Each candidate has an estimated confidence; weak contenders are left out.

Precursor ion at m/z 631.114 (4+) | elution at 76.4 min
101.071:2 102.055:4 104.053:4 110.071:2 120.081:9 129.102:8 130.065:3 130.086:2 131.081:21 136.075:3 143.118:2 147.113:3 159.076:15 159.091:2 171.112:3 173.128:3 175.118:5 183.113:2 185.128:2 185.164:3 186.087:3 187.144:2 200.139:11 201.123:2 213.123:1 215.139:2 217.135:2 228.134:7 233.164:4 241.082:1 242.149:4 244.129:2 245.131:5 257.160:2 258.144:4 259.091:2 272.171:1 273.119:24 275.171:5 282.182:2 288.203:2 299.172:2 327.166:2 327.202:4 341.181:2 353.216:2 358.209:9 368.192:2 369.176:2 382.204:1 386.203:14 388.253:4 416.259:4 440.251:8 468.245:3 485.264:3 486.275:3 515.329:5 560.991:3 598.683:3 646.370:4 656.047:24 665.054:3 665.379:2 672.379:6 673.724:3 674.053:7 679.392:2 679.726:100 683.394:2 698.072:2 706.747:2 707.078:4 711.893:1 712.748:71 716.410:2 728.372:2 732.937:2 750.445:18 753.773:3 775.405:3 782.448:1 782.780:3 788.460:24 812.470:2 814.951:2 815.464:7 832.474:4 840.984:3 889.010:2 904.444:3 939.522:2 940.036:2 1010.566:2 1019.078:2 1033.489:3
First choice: SANLVAATLGAILNRLRDNKGTPR (99%)
PTMs: none | Chemical formula: C107H189N37O33 | Calculated mass: 2520.4249 Da | Explained intensity: 69% | Cleavages seen: 12 of 23 | Protein: Hexokinase-1 (HK1, P19367) | Position in protein: 382-405 | Species: Homo sapiens | Precursor neutral mass: 2520.427 Da | Order not shown by the fragments: S1-A2, A7-T8, A11-D18, N19-K20, G21-T22
Ions assigned:
m/z 131.081: a2
m/z 143.118: internal-VA-CO
m/z 159.076: b2
m/z 171.112: internal-VA
m/z 175.118: y1
m/z 185.128: internal-AI
m/z 186.087: internal-AN
m/z 187.144: internal-TL-CO
m/z 200.139: internal-NL-CO
m/z 215.139: internal-TL
m/z 228.134: internal-NL
m/z 242.149: internal-VAA
m/z 244.129: internal-AAT
m/z 272.171: y2
m/z 273.119: b3
m/z 299.172: internal-ANL
m/z 327.202: internal-NLV
m/z 358.209: a4
m/z 368.192: b4-H2O
m/z 369.176: b4-NH3
m/z 386.203: b4
m/z 468.245: b5-NH3
m/z 560.991: y15³⁺
m/z 598.683: y16³⁺
m/z 656.047: y18³⁺
m/z 672.379: y6
m/z 679.726: y19³⁺
m/z 698.072: b20³⁺
m/z 711.893: y12-NH3²⁺
m/z 712.748: y20³⁺
m/z 750.445: y21³⁺
m/z 788.460: y22³⁺
m/z 812.470: y14²⁺
m/z 832.474: y15-NH3²⁺
m/z 840.984: y15²⁺
m/z 889.010: y16-NH3²⁺
m/z 1010.566: y19-NH3²⁺
m/z 1019.078: y19²⁺

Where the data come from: The sample was sourced from Homo sapiens. Sample details: material: ejaculated spermatozoa. Proteolytic enzyme: trypsin. Tandem mass spectra were obtained by HCD.